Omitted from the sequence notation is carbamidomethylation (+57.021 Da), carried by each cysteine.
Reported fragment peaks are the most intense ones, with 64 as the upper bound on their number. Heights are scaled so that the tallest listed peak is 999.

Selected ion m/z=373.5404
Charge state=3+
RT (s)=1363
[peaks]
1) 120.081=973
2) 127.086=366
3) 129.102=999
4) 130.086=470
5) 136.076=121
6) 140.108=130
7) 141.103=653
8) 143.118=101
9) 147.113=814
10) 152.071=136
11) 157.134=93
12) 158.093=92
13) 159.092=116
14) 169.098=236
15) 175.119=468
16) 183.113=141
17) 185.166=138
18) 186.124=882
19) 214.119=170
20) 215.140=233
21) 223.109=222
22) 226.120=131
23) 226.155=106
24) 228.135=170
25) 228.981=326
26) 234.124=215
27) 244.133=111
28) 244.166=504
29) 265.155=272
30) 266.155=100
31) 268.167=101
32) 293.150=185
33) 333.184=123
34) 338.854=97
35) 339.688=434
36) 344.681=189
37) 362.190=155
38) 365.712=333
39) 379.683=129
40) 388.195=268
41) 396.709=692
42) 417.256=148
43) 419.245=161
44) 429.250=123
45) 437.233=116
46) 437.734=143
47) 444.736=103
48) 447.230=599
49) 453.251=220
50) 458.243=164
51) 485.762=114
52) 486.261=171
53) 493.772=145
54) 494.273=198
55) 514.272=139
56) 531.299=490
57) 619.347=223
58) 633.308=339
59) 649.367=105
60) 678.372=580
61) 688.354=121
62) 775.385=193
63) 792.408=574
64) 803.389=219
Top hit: NVINFNNKR
How sure: near certain, 99%
Could also be: none in contention
Calculated monoisotopic mass: 1117.5992 Da
Measured neutral mass: 1117.599 Da
Residues whose order the peaks leave open: N1-V2, N7-K8
Peak labels: y1 (175.119); y3 (417.256); y4 (531.299); y4^2 (266.155); y5 (678.372); y5^2 (339.688); y6 (792.408); y6^2 (396.709); y7^2 (453.251); b2 (214.119); y1-17 (158.093); y4-17 (514.272); y6-17 (775.385); y6-17^2 (388.195); y7-17^2 (444.736); y8-17^2 (494.273); a2 (186.124); F immonium (120.081)

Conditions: Experimental condition: organism: Metallosphaera javensis; material: whole cells; treatment: none (host monoculture). The peptides result from digestion with trypsin. Fragmentation was carried out by HCD, with Orbitrap Exploris 480 as the instrument.